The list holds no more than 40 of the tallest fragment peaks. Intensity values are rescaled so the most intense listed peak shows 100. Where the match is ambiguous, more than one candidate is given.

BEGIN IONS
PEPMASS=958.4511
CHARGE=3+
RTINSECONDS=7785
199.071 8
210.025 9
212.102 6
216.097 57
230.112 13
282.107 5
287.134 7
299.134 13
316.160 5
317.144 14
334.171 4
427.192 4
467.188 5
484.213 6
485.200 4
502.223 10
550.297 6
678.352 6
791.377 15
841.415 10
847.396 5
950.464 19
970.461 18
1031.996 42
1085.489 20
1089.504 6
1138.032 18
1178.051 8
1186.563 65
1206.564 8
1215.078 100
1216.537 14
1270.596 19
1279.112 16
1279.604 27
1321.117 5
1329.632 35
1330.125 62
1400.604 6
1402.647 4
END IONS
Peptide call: SQTQGPPDYPRFVESVDEYQFVER, confident, 99%
Modified residues: none
Monoisotopic mass: 2872.3304 Da
Mass error: +0.4 ppm
Backbone bonds with an ion: 13 of 23
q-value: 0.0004
Protein match: Large ribosomal subunit protein mL49 (MRPL49, Q13405)
Location: 27-50
Observed mass: 2872.331 Da
Explained peaks:
mz,ion
199.07,b2-NH3
212.10,int(QT-H2O)
216.10,b2
230.11,int(QT)
287.13,y2-NH3
299.13,b3-H2O
317.14,b3
427.19,b4-H2O
484.21,b5-H2O
485.20,b5-NH3
502.22,b5
550.30,y4
678.35,y5
841.42,y6
950.46,y15^2
970.46,y7
1032.00,y16^2
1085.49,y8
1089.50,y17^2
1138.03,y18^2
1178.05,y19-NH3^2
1186.56,y19^2
1206.56,y20-NH3^2
1215.08,y20^2
1270.60,y21-NH3^2
1279.11,y21^2
1279.60,y21^2 isotope
1321.12,y22-NH3^2
1329.63,y22^2
1330.13,y22^2 isotope

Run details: Species in the dataset: Homo sapiens and Mus musculus. The protease here was trypsin. MS instrument: Q Exactive.